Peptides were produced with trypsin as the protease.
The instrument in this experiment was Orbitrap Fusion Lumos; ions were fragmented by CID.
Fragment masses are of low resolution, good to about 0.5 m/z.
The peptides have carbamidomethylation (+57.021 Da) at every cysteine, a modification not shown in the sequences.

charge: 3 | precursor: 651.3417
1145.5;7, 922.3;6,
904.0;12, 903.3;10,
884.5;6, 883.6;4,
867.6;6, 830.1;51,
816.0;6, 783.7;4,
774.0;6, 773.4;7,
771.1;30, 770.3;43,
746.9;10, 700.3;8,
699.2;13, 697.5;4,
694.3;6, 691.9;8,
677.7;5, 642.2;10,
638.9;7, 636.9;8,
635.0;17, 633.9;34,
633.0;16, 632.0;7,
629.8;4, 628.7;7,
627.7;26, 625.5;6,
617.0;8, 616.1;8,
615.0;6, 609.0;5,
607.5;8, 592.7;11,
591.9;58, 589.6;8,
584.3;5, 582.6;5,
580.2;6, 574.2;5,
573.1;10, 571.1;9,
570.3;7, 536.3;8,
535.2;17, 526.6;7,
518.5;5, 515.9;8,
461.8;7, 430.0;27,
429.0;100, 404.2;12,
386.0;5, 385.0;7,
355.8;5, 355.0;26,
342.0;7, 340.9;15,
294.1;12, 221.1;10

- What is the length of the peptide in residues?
  Its length is 16 residues.

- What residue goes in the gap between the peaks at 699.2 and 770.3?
  Gap of 71.1 observed, consistent with residue mass 71.0 for alanine (A).

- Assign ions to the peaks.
  294.1 (y2+), 570.3 (y4+), 699.2 (y5+), 770.3 (y6+), 883.6 (y7+), 515.9 (y8++), 1145.5 (y9+), 573.1 (y9++), 694.3 (b6+), 404.2 (b7++), 922.3 (b8+), 461.8 (b8++), 535.2 (b9++), 591.9 (b10++), 627.7 (b11++), 691.9 (b12++), 773.4 (b13++), 830.1 (b14++), 903.3 (b15++), 580.2 (b5-NH3+)

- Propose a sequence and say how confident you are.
  LRPDDPIDFLAEYLFK - 99%

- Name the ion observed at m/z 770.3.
  At m/z 770.3 the ion is y6+, which denotes the last 6 residues (AEYLFK), charge 1+.

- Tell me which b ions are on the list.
  b6, b7, b8, b9, b10, b11, b12, b13, b14 and b15.

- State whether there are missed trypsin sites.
  No missed cleavages.

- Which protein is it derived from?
  Adenylate kinase 7 (PIBRA_LOCUS3658, A0A9P0X7Q9, Pieris brassicae), residues 709 to 724 (not unique: other genes encoding it, 1).